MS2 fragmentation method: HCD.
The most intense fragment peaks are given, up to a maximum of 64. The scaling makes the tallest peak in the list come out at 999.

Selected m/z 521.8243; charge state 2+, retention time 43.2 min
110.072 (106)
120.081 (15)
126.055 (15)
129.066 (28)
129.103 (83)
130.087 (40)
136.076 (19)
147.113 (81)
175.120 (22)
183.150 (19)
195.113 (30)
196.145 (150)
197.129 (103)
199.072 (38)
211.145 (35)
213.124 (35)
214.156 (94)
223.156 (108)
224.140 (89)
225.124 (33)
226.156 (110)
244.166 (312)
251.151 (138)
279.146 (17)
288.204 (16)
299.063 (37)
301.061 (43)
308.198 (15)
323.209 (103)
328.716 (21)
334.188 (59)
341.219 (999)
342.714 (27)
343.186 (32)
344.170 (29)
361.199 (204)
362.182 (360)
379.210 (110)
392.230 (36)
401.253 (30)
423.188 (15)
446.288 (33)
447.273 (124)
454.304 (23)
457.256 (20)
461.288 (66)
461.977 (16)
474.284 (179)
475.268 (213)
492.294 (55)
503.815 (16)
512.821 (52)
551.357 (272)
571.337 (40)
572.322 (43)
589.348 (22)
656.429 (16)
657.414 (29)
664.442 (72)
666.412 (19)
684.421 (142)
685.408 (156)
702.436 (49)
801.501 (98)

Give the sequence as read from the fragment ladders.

The precursor at m/z 521.8243 with charge 2+ has a neutral mass of 1041.634 Da.

y-ion ladder, read starting at the C-terminus, from H2O plus a proton (19.018):
y1 147.113: +128.095 = K
y2 244.166: +97.053 = P
y3 341.219: +97.053 = P
y4 454.304: +113.085 = L/I
y5 551.357: +97.053 = P
y6 664.442: +113.085 = L/I
y7 801.501: +137.059 = H
Subtracting the last y ion from MH+: 241.14 = a gap (could be L/I + Q, in either order)

From a start of one proton (1.007), the b ions read from the N-terminal end:
b 379.210: +378.203 = a gap, left open
b 492.294: +113.084 = L/I
b 589.348: +97.054 = P
b 702.436: +113.088 = L/I
MH+ minus water minus the last b ion: 322.19 = a gap, left open

Reading, N- to C-terminus: (241.14 Da)HLPLPPK (unresolved stretches are given as masses). I and L are not distinguished.

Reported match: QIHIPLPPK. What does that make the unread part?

QI accounts for the 241.14 gap (calc. 241.143).
The peptide's calculated mass is 1041.634 Da.

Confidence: 0.99
Matched peaks:
147.113	y1
244.166	y2
341.219	y3
454.304	y4
551.357	y5
664.442	y6
801.501	y7
401.253	y7²⁺
379.210	b3
492.294	b4
589.348	b5
702.436	b6
129.103	y1-H2O
130.087	y1-NH3
226.156	y2-H2O
323.209	y3-H2O
224.140	b2-H2O
225.124	b2-NH3
361.199	b3-H2O
362.182	b3-NH3
474.284	b4-H2O
475.268	b4-NH3
571.337	b5-H2O
572.322	b5-NH3
684.421	b6-H2O
685.408	b6-NH3
342.714	b6-H2O²⁺
214.156	a2
512.821	parent-H2O²⁺
183.150	int. IP-CO
195.113	int. PP
211.145	int. IP
223.156	int. IH-CO
251.151	int. IH
308.198	int. PLP
461.288	int. IHIP
110.072	immonium H